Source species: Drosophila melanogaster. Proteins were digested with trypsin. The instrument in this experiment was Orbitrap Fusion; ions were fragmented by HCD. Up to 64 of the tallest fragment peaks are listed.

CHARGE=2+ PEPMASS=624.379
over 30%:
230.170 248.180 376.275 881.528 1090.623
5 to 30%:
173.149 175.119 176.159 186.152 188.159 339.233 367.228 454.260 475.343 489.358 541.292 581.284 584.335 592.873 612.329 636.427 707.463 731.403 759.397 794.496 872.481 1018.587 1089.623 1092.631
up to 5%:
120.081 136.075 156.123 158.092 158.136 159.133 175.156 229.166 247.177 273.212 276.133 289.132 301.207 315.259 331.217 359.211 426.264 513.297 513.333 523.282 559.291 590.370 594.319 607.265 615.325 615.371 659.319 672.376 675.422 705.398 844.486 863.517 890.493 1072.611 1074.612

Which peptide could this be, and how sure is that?
[TMT6plex]-HSSAFLK[TMT6plex]
Confidence in the match: confident
Close rivals: none in contention

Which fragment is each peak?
{"230.170": "whole tag", "376.275": "y1", "881.528": "y6", "367.228": "b1", "759.397": "b5", "489.358": "y2", "612.329": "b4", "794.496": "y5", "636.427": "y3", "339.233": "a1", "454.260": "b2", "541.292": "b3", "707.463": "y4", "872.481": "b6", "731.403": "a5", "584.335": "a4", "426.264": "a2", "120.081": "immonium F", "615.371": "p-H2O++", "523.282": "b3-H2O", "844.486": "a6", "513.297": "a3", "594.319": "b4-H2O", "863.517": "y6-H2O"}

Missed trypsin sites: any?
No missed cleavages.

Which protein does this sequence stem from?
cystathionine gamma-lyase (Cth, O97121), residues 317 to 323.

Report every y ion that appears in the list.
y1, y2, y3, y4, y5 and y6.

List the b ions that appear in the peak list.
b1, b2, b3, b4, b5 and b6.